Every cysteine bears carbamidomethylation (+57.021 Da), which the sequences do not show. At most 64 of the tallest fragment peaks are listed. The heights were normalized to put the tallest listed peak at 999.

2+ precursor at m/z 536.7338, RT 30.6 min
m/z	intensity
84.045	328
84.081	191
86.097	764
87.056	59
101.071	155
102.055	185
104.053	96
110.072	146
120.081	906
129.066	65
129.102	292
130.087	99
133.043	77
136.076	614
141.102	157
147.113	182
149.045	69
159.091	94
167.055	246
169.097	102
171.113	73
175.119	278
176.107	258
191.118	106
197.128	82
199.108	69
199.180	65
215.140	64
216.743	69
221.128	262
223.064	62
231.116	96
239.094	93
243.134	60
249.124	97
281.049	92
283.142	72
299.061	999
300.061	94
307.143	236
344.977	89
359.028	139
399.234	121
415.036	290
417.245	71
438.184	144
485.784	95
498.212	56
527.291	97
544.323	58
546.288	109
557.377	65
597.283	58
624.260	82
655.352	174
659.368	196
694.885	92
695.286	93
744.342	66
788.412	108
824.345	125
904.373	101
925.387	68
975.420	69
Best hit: FTEAWMCK
Match confidence: firm
Lower-ranked matches: none found
Molecular formula: C48H69N11O13S2
Monoisotopic mass: 1071.4518 Da
Precursor error: +1.2 ppm
Intensity explained: 34%
Backbone bonds with an ion: 6 of 7
From protein: RAN binding protein 1/ Small GTPase (QR46_3515, A0A132NR53)
Protein positions: 111-118
Protein's organism: Giardia duodenalis
Neutral mass: 1071.453 Da
Peak assignments: 147.113 is y1 +K | 307.143 is y2 +C | 438.184 is y3 +M | 624.260 is y4 +W | 824.345 is y6 +EA | 925.387 is y7 +T | 249.124 is b2 +FT | 129.102 is y1-H2O | 130.087 is y1-NH3 | 231.116 is b2-H2O | 221.128 is a2 | 84.045 is E-H2O immonium | 84.081 is K-NH3 immonium | 102.055 is E immonium | 104.053 is M immonium | 120.081 is F immonium | 133.043 is C(cam) immonium | 159.091 is W immonium

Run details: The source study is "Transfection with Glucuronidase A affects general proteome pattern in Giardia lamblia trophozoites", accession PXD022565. The sample is from Giardia duodenalis assemblage B. Trophozoite pellets lysed in 8 M urea, reduced, alkylated, acetone precipitated, trypsin digested; 500 ng injected in triplicate on EASY-nLC 1000 C18 60 min gradient, Q Exactive HF, top-15 data-dependent acquisition. The protease here was trypsin. Instrument used: Q Exactive HF. Fragmentation used: HCD.